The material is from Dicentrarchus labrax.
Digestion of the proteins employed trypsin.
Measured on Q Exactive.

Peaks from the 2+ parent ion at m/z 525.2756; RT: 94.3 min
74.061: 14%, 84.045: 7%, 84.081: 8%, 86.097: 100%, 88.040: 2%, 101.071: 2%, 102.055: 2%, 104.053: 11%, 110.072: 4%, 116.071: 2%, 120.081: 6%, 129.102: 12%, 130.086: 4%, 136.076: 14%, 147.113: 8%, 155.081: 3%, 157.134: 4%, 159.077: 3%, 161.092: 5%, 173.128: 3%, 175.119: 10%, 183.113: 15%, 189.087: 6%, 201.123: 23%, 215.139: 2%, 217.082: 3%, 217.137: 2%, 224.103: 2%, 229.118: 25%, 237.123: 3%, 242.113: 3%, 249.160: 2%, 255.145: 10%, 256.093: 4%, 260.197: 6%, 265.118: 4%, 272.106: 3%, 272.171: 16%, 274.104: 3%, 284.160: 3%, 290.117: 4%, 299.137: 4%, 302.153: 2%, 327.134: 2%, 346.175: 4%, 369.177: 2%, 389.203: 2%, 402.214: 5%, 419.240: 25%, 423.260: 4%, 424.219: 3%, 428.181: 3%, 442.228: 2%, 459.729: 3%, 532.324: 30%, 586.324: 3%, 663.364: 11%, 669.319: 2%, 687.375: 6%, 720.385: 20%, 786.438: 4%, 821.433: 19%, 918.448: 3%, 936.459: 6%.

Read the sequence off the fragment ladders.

Precursor record: m/z 525.2756 | charge 2+ | neutral mass 1048.537 Da.

y ladder, starting at 19.018 for water plus a proton, read from the C-terminus:
y1 175.119: +156.101 = R
y2 272.171: +97.052 = P
y3 419.240: +147.069 = F
y4 532.324: +113.084 = L/I
y5 663.364: +131.040 = M
y6 720.385: +57.021 = G
y7 821.433: +101.048 = T
y8 936.459: +115.026 = D
From the last y ion to the intact peptide (MH+): 113.08 = L/I

The matched sequence, LDTGMLFPR, has a theoretical mass of 1048.538 Da. The steps do not tell L from I, so the letters chosen there are not shown by the ladders.

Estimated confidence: confident, 99%
Ion assignments:
ion	m/z
immonium T	74.06
immonium L/I	86.10
immonium D	88.04
immonium M	104.05
immonium F	120.08
internal-TG	159.08
y1	175.12
internal-DT-28	189.09
a2	201.12
internal-DT	217.08
b2	229.12
y2-17	255.15
internal-DTG-18	256.09
internal-TGM-18	272.11
y2	272.17
internal-DTG	274.10
internal-TGM	290.12
internal-GML	302.15
b4-18	369.18
y3-17	402.21
y3	419.24
y8-18^2+	459.73
y4	532.32
y5	663.36
y6	720.39
y7	821.43
y8-18	918.45
y8	936.46